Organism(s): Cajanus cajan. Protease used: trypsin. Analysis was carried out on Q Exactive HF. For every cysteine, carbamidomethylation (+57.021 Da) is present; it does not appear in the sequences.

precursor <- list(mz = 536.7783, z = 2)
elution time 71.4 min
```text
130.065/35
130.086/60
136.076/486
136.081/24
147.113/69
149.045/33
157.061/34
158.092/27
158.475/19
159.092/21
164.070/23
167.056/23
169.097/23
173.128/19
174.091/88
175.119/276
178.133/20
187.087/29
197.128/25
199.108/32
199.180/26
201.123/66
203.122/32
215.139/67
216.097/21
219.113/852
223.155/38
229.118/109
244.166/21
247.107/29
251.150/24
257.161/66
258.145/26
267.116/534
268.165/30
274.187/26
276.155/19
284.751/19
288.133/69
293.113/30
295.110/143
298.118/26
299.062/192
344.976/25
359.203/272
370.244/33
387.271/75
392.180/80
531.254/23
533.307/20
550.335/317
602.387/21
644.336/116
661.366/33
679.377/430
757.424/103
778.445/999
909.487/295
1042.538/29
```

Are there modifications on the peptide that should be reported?
None.

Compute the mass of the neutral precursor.
1071.542 Da, which is the difference m/z − 1.00728 multiplied by 2.

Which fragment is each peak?
175.119 y1 +R; 274.187 y2 +V; 387.271 y3 +L; 550.335 y4 +Y; 679.377 y5 +E; 778.445 y6 +V; 909.487 y7 +M; 295.110 b2 +YM; 158.092 y1-NH3; 257.161 y2-NH3; 370.244 y3-NH3; 533.307 y4-NH3; 661.366 y5-H2O; 267.116 a2; 201.123 int VE-CO; 229.118 int VE; 293.113 int EY; 392.180 int VEY; 136.076 imm(Y)

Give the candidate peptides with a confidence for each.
{"YMVEYLVR": 0.99}

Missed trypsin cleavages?
No missed cleavages.

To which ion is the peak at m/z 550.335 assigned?
Ion: y4. m/z: 550.335. Corresponds to the last 4 residues (YLVR), charge 1+.